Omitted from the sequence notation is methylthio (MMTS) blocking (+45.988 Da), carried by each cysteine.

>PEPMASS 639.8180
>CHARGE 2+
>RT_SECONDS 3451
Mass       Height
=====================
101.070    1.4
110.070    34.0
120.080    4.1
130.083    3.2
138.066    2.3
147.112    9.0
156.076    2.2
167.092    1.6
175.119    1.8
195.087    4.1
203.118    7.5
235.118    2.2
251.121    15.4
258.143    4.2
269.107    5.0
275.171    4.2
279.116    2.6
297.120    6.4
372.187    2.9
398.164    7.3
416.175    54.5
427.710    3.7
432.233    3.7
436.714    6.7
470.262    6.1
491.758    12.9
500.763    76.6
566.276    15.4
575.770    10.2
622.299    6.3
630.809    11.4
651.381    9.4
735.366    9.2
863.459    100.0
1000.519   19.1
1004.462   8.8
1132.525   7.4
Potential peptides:
#1 FMHPDGVVVQK with a sodium ion in place of a proton (+21.982 Da) (unlocalised) (prob. 90%)
Protein's organism: Heligmosomoides polygyrus
Precursor neutral mass: 1277.621 Da
Peak annotations: y8 = 863.459, y9++ = 500.763, b3 = 416.175, Imm-H = 110.070, y9 = 1000.519, a2 = 251.121, y9-H2O++ = 491.758, p-H2O++ = 630.809, y1 = 147.112, b9 = 1004.462, b10 = 1132.525, b3-H2O = 398.164, internal MH = 269.107, y2 = 275.171, y2-NH3 = 258.143, Imm-F = 120.080, y8++ = 432.233, b2 = 279.116, internal HP = 235.118, Imm-Q = 101.070

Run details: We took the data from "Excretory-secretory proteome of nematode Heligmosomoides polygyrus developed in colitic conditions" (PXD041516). Source organism: Heligmosomoides polygyrus bakeri. Recorded for this sample: material: excretory-secretory products; time: L4 stage (6 days post infection). Proteins were digested with trypsin. Source instrument: LTQ Orbitrap Elite.